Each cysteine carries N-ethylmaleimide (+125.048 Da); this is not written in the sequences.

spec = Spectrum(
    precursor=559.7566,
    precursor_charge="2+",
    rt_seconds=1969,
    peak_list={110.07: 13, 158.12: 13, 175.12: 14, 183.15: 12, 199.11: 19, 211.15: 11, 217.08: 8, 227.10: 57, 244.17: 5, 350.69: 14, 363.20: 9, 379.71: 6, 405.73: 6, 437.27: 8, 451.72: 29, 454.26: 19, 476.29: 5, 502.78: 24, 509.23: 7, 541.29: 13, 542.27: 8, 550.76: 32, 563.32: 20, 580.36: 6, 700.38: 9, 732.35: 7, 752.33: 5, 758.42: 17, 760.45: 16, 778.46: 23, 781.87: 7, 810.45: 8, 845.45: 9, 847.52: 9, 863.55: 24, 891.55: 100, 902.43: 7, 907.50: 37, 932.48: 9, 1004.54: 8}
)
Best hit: TDSDHSISTR, probability 0.99
PTMs: none
Molecular formula: C43H71N15O20
Theoretical neutral mass: 1117.5000 Da
Error: -1.2 ppm
Share of listed intensity explained: 26%
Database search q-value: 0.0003
Peptide ends: one end was not made by the enzyme
Order taken from the database: S3-D4, S8-T9
Matched peaks:
  110.07 imm. H
  175.12 y(1)
  217.08 b(2)
  350.69 y(6)^2
  363.20 y(3)
  451.72 y(8)^2
  476.29 y(4)
  509.23 y(9)^2
  550.76 precursor-H2O^2
  563.32 y(5)
  700.38 y(6)
  902.43 y(8)

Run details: The study's record names Yarrowia lipolytica and Rhodotorula toruloides. The sample: strain: IFO0880; material: cells; method: label-free data-dependent acquisition, Orbitrap Fusion Lumos. The protease used was trypsin. Fragmentation by HCD.